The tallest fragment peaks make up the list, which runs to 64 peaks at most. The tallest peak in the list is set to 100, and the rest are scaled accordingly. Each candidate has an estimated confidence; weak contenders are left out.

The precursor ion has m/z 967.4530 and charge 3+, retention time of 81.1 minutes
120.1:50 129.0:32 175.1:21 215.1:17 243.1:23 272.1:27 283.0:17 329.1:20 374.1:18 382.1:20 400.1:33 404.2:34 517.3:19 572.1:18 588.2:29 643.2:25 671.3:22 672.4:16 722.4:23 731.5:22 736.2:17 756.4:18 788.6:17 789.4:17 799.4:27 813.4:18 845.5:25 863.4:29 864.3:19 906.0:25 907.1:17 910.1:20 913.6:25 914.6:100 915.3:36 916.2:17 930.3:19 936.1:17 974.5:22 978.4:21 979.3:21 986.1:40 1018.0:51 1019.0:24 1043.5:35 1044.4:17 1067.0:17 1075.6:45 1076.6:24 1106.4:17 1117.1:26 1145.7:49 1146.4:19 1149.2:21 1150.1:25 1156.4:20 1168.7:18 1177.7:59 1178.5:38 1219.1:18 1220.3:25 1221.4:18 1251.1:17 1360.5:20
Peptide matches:
- AGVGDFGFDSEEIDQLNQDKM(ox)ALTQR - secure
Calculated monoisotopic mass: 2899.3294 Da
Error: +2.7 ppm
Bonds covered: 17 of 25
Cleavage: one end was not made by the enzyme
Fragment annotation:
120.1 → imm(F)
129.0 → b2
175.1 → y1
382.1 → b5-H2O
400.1 → b5
404.2 → y3
517.3 → y4
588.2 → y5
731.5 → y12^2
845.5 → y14^2
863.4 → y7
864.3 → y7 M+1
910.1 → y15^2
974.5 → y16^2
978.4 → y8
1018.0 → y17^2
1075.6 → y18^2
1106.4 → y9
1149.2 → y19^2
1168.7 → y20-H2O^2
1177.7 → y20^2
1251.1 → y21^2

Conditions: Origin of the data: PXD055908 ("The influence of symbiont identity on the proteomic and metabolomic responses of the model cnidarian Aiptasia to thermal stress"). Sample organism: Exaiptasia diaphana. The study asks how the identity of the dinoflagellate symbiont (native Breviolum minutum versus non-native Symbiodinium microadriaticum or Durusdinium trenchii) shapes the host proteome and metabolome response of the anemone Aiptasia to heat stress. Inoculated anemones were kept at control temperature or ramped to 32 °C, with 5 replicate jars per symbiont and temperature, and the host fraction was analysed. Conditions of this sample: material: host tissue fraction (symbionts removed). Digestion protease: trypsin. These are HCD spectra acquired on Orbitrap Fusion Lumos. Fragment tolerance: 0.5 m/z.